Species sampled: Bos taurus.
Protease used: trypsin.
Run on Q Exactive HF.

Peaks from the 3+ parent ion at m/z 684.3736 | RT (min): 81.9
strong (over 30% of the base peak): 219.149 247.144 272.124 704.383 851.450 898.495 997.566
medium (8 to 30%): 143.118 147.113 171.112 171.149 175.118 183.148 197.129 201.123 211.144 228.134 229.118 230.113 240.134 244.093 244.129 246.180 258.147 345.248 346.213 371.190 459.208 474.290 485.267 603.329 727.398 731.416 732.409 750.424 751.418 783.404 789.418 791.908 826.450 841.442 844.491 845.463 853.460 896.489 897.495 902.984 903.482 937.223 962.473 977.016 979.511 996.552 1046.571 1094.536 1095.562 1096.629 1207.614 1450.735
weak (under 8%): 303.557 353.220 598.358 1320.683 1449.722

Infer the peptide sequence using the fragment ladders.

From precursor m/z 684.3736 and charge 3+, the neutral mass comes to 2050.099 Da.

Series: y; read from: C-terminus; start: water plus a proton (19.018):
y1 147.113: +128.095 = K
y2 246.180: +99.067 = V
y3 345.248: +99.068 = V
y4 474.290: +129.042 = E
y5 603.329: +129.039 = E
y6 704.383: +101.054 = T
y7 851.450: +147.067 = F
y8 979.511: +128.061 = Q
y9 1094.536: +115.025 = D
y10 1207.614: +113.078 = L/I
y11 1320.683: +113.069 = L/I
y12 1449.722: +129.039 = E
The whole peptide (MH+) lies 601.38 above the last y ion, matching a stretch of undetermined residues

Start at 1.007 (a proton) and follow the b series from the N-terminus:
b2 247.144: +246.137 = a gap (could be F + V, in either order)
b3 346.213: +99.069 = V
b ion 731.416: +385.203 = a stretch of undetermined residues
b ion 844.491: +113.075 = L/I

The complement of y 1449.722 lies 256.18 from b 346.213: a gap consistent with K + K

That gives <gap 246.137>V<gap 256.18>ELLDQFTEEVVK; these steps do not settle the rest. Read L as L or I.

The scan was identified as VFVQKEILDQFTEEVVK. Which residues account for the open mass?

246.137: VF, 246.137 by calculation
256.18: QK, 256.154 by calculation
The peptide's calculated mass is 2050.099 Da.

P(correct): 99%
Annotated peaks:
a2 219.15
b2 247.14
y6 704.38
y7 851.45
b7 844.49
y1 147.11
y9 1094.54
y10 1207.61
b13++ 789.42
y8-NH3 962.47
internal-VQ 228.13
internal-KE-H2O 240.13
b6 731.42
y5 603.33
y8 979.51
internal-DQ 244.09
y2 246.18
internal-TEEV 459.21
y4 474.29
b15++ 903.48
y3 345.25
internal-LD 229.12
internal-LD-CO 201.12
b3 346.21
internal-KE 258.15
y15++ 902.98
y12 13C 1450.74
y14++ 853.46
y11 1320.68
y12 1449.72